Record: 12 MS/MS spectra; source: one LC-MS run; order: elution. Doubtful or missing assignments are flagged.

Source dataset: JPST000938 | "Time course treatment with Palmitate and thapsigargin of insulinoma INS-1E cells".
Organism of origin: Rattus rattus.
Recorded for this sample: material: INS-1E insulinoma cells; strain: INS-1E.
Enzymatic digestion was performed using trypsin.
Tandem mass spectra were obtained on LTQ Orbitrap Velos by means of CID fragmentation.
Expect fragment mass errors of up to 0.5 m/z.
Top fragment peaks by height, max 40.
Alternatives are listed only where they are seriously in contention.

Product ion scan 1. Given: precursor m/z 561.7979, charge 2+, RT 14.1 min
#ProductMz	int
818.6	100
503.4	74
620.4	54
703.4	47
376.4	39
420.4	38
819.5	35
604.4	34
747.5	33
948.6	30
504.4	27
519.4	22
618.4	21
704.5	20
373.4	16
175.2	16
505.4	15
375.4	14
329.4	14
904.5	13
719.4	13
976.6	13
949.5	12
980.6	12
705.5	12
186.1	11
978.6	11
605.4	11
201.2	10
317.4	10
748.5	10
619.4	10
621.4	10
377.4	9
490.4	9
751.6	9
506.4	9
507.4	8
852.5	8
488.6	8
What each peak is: none
Possible sequences: unidentified
Precursor neutral mass: 1121.581 Da

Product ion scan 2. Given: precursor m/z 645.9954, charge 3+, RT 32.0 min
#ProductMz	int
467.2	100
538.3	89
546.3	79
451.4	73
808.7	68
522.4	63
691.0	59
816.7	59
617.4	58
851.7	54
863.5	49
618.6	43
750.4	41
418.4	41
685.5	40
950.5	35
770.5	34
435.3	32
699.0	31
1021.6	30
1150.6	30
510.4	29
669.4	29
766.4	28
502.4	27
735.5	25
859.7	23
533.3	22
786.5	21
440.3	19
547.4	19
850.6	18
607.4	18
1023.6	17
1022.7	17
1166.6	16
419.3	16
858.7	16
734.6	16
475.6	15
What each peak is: none
Possible sequences: no reliable match
Precursor neutral mass: 1934.964 Da

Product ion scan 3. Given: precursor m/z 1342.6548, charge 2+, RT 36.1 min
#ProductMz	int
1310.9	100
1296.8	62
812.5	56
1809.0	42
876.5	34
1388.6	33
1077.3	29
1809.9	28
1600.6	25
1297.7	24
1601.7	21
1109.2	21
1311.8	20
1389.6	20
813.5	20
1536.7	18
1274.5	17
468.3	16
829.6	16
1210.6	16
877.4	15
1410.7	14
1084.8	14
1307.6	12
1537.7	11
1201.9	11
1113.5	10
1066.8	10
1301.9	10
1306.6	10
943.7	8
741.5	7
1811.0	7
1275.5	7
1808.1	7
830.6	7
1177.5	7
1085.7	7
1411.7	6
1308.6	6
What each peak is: none
Possible sequences: unknown
Precursor neutral mass: 2683.295 Da

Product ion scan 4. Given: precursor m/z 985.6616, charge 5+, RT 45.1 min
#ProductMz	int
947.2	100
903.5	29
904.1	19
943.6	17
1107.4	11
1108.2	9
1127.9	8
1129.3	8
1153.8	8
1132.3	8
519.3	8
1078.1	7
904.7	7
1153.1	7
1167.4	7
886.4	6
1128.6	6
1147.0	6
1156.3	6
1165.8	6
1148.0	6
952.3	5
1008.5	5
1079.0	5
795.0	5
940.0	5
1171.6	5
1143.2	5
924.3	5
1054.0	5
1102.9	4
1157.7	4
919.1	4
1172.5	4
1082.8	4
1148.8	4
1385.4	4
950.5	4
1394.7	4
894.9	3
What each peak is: none
Possible sequences: none found
Precursor neutral mass: 4923.272 Da

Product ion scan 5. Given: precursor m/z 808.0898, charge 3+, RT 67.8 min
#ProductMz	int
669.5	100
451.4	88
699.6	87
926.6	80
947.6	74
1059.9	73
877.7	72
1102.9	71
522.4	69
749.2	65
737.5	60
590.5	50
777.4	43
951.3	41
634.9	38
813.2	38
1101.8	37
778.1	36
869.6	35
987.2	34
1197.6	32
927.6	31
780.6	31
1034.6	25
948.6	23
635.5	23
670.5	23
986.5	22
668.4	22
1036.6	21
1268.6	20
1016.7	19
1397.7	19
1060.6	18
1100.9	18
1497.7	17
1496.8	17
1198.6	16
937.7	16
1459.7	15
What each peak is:
451.4  y1
699.6  y9^2+
947.6  y13^2+
737.5  b4-18
634.9  b8^2+
778.1  y10^2+
986.5  b14^2+
668.4  y3
1268.6  b8
Possible sequences: {"(+304.21)-SHPELRPFPC(+57.02)TQC(+57.02)GK(+304.21)": "70%"}
Precursor neutral mass: 2421.248 Da

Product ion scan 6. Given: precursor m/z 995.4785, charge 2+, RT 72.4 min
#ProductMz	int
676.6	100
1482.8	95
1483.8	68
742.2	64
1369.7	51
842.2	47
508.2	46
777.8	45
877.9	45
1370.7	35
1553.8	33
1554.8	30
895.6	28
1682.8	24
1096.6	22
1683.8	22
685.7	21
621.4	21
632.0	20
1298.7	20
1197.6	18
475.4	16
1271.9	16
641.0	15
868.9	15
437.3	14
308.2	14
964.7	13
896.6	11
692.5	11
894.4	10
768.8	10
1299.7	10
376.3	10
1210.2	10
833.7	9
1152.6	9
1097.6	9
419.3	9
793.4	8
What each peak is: none
Possible sequences: not identified
Precursor neutral mass: 1988.942 Da

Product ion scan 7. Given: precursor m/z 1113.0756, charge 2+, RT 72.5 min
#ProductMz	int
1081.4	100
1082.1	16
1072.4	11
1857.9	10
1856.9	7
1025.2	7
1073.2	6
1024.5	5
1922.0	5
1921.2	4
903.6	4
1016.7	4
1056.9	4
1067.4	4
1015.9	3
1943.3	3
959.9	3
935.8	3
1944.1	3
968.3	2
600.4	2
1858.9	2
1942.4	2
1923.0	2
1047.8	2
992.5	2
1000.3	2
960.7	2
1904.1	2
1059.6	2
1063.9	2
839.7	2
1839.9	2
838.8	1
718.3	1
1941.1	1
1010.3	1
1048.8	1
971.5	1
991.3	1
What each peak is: none
Possible sequences: unassigned
Precursor neutral mass: 2224.137 Da

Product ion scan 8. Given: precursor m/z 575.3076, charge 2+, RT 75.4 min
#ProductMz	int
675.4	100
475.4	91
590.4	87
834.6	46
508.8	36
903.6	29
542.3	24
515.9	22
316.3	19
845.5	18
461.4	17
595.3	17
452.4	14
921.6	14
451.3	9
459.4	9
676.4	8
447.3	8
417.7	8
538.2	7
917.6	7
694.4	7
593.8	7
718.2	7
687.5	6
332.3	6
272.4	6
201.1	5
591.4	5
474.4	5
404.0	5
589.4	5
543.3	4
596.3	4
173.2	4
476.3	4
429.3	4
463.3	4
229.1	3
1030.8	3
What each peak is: none
Possible sequences: not identified
Precursor neutral mass: 1148.601 Da

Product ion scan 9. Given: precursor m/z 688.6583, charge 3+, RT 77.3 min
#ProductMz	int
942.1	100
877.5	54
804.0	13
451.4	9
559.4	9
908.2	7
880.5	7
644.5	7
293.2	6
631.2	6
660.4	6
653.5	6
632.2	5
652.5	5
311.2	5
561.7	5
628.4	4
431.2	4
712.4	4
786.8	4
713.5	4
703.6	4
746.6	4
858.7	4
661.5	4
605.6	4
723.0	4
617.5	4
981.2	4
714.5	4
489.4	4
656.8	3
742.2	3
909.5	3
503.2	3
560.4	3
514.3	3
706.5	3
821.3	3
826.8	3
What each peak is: none
Possible sequences: none found
Precursor neutral mass: 2062.953 Da

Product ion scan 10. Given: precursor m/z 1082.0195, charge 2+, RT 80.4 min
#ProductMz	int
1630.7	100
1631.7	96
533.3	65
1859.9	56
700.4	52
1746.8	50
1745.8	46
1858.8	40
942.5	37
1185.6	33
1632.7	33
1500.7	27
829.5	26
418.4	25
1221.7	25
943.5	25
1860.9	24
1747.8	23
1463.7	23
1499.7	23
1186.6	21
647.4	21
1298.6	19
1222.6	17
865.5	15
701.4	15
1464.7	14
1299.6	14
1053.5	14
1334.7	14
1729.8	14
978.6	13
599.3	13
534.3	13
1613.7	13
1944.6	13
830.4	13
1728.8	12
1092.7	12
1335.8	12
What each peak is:
1859.9  b13
1746.8  b12 M+1
1745.8  b12
1500.7  b10-17
829.5  y7-17
418.4  y3
1860.9  b13 M+1
1499.7  b10-18
1186.6  b7
1053.5  b6-18
1729.8  b12-17 M+1
534.3  b2
830.4  y7-17 M+1
1728.8  b12-17
1092.7  y9
Possible sequences: {"(+304.21)-TQNIM(+15.99)YDMISDLNER": "60%"}
Precursor neutral mass: 2162.024 Da

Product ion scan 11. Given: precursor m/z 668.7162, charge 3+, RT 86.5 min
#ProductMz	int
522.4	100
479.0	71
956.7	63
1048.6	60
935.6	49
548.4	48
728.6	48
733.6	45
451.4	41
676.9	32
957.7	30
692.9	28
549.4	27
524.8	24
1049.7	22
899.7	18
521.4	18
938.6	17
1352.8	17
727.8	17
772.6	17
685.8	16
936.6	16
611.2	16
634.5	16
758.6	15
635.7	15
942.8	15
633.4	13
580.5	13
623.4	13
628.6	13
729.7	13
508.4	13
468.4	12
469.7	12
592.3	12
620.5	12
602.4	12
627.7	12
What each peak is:
479.0  y9^2+
956.7  y9
1048.6  b7
935.6  b6
728.6  y14^2+
957.7  y9 M+1
524.8  b7^2+
1049.7  b7 M+1
521.4  a2
938.6  y9-18
772.6  y7
936.6  b6 M+1
468.4  b6^2+
592.3  y11^2+
Possible sequences: {"(+304.21)-MLTGDIIPSSGNILIR": "90%"}
Precursor neutral mass: 2003.127 Da

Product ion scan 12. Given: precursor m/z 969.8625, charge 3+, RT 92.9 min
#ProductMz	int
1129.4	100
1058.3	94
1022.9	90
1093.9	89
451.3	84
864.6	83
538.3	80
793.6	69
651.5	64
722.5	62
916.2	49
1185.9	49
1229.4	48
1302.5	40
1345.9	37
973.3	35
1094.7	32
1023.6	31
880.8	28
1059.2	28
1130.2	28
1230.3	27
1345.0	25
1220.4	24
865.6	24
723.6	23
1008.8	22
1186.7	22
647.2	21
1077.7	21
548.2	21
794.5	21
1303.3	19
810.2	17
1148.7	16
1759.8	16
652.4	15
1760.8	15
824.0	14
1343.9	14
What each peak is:
1129.4  b20^2+
1058.3  b18^2+
1022.9  b17^2+
1093.9  b19^2+
451.3  y1
864.6  y6
538.3  y2
793.6  y5
651.5  y3
722.5  y4
916.2  b14^2+
1185.9  b21^2+
1229.4  b22^2+
973.3  b16^2+
880.8  b13^2+
1220.4  b22-18^2+
865.6  y6 M+1
723.6  y4 M+1
647.2  b6
1077.7  y9
548.2  b5
794.5  y5 M+1
1148.7  y10
1759.8  b13
652.4  y3 M+1
1760.8  b13 M+1
824.0  b12^2+
Possible sequences: {"(+42.01)-M(+15.99)TDAAVSFAK(+304.21)DFLAGGVAAAISK(+304.21)": "99%"}
Precursor neutral mass: 2906.566 Da